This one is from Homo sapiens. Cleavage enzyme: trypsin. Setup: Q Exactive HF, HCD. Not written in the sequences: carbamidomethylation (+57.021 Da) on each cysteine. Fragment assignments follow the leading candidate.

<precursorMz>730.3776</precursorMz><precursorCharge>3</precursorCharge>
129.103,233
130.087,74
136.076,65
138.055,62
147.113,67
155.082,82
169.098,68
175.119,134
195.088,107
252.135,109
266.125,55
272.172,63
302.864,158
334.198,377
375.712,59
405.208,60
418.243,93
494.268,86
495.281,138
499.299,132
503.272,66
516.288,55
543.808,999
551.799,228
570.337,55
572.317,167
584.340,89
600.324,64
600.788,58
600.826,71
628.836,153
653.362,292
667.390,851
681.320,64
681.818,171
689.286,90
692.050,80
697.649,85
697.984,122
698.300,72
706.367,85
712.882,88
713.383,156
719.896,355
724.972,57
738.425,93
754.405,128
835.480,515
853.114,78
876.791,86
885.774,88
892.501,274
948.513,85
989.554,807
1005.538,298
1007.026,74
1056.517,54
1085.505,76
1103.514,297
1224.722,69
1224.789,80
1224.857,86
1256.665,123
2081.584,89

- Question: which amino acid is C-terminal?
  R, arginine.

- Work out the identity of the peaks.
  155.08 → internal GP
169.10 → internal PA
175.12 → y1
252.14 → internal GPP
334.20 → y7²⁺
375.71 → b8-H3PO4²⁺
418.24 → y9²⁺
495.28 → y11²⁺
499.30 → y5
503.27 → b11-H3PO4²⁺
543.81 → y12²⁺
551.80 → b12-H3PO4²⁺
570.34 → y6
572.32 → y13²⁺
584.34 → b6
600.32 → b13-H3PO4²⁺
600.79 → b12²⁺
600.83 → b13-H3PO4²⁺ iso1
628.84 → b14-H3PO4²⁺
653.36 → b7-H3PO4
667.39 → y7
712.88 → b16-H3PO4²⁺
719.90 → y16²⁺
738.43 → y8
754.41 → y17-H3PO4²⁺
835.48 → y9
892.50 → y10
948.51 → b10-H3PO4
989.55 → y11
1005.54 → b11-H3PO4
1085.51 → b11-H2O
1103.51 → b11
1256.67 → b14-H3PO4

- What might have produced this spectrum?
  KTSGPLS[Phospho]PPTGPPGPAPAGPAVR (99%)